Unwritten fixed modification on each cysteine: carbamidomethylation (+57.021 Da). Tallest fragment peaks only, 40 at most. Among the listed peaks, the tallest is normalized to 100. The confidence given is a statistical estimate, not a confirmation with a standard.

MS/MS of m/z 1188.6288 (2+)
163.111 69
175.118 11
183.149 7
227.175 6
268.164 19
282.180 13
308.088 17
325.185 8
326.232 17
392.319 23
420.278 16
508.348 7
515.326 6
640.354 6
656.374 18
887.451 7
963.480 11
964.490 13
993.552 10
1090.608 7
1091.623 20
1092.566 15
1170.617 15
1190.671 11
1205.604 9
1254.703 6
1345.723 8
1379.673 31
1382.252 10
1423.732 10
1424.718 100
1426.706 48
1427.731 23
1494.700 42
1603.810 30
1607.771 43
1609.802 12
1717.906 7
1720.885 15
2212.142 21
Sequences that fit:
1. FNPLALLLDSSLEGEFDLVQR: 90%
Modified residues: none; Elemental formula: C108H170N26O34; Theoretical neutral mass: 2375.2373 Da; Error: +2.4 ppm; Matched intensity: 32%; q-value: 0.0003; Precursor neutral mass: 2375.243 Da
Identified fragments: 175.118: y(1) +R; 515.326: y(4) +LVQ; 963.480: y(8); 1205.604: y(10) +LE; 1379.673: y(12) +SS; 1494.700: y(13) +D; 1607.771: y(14) +L; 1720.885: y(15) +L; 656.374: b(6); 2212.142: y(20)-NH3; 282.180: int PLA; 325.185: int NPL; 508.348: int PLALL; 964.490: y(8) isotope

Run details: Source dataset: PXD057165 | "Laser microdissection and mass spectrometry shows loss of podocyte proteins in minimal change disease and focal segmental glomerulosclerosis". Source species: Homo sapiens. The sample: material: kidney glomeruli (laser-microdissected, FFPE biopsy); clinical group: minimal change disease. Digestion protease: trypsin. Instrument: Q Exactive.